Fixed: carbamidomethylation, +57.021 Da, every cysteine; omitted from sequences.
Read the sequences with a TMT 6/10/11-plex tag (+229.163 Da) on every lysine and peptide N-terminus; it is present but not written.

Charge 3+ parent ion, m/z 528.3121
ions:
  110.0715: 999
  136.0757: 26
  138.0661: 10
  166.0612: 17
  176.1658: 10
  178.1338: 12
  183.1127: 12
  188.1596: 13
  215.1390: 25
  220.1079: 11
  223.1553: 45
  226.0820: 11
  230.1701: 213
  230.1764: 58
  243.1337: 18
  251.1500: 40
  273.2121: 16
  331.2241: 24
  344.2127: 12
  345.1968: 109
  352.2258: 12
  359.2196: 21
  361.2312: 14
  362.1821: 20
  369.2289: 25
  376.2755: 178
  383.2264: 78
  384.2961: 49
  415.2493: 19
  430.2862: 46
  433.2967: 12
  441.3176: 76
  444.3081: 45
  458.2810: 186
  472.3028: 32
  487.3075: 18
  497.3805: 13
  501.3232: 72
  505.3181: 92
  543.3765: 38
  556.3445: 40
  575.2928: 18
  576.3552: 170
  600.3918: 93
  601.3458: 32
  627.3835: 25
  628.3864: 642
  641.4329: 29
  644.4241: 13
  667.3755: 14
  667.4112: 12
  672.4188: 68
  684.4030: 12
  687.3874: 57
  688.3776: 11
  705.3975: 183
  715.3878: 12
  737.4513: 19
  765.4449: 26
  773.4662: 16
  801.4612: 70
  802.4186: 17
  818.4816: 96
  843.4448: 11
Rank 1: DLAVHLEAEK
P(correct): 99%
Calculated monoisotopic mass: 1581.9132 Da
Share of listed intensity explained: 79%
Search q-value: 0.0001
Protein: Golgin subfamily A member 4 (GOLGA4, Q13439)
Position in protein: 589-598
Organism: Homo sapiens
Neutral mass: 1581.914 Da
Annotation: 110.07 is imm(H), 215.14 is internal LE-28, 223.16 is internal HL-28, 230.17 is whole tag, 243.13 is internal LE, 251.15 is internal HL, 345.20 is b1, 376.28 is y1, 383.23 is b5^2+, 430.29 is a2, 458.28 is b2, 487.31 is y2-18, 501.32 is a3, 505.32 is y2, 576.36 is y3, 600.39 is a4, 628.39 is b4, 687.39 is y4-18, 688.38 is y4-17, 705.40 is y4, 737.45 is a5, 765.44 is b5, 801.46 is y5-17, 818.48 is y5

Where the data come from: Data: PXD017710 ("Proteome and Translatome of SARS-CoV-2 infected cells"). The sample was sourced from Homo sapiens. The sample: run type: fraction series; material: cells; fraction: 3. Peptides were generated by digestion with trypsin. Mass spectrometer Q Exactive HF, fragmentation HCD.